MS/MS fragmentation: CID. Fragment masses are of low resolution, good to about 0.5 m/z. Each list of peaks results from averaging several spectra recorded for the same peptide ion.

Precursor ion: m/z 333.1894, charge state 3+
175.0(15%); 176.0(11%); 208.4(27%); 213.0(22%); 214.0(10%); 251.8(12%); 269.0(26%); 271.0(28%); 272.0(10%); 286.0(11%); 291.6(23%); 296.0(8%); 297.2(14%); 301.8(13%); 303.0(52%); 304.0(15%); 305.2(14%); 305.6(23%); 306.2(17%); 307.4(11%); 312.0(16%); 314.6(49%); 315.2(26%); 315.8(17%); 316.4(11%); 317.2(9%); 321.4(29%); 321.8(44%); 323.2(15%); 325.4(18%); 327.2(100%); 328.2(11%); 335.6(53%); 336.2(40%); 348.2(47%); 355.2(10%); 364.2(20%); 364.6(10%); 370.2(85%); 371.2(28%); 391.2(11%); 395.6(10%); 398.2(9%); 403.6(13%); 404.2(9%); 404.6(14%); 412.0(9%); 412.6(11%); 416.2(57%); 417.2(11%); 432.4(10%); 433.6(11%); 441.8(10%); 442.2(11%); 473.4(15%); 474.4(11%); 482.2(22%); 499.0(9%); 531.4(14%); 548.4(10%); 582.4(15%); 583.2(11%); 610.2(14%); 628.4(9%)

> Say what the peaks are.
y1 +R 175.0, y2 +Q 303.0, y3 +L 416.2, y5 2+ +PD 314.6, y6 2+ +V 364.2, y7 2+ +R 442.2, b2 +NR 271.0, b3 +V 370.2, b5 2+ +PD 291.6, b6 2+ +L 348.2, parent-H2O 3+ 327.2, b3 isotope 371.2, y3 isotope 417.2

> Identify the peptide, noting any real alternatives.
NRVPDLQR
Probability: 99%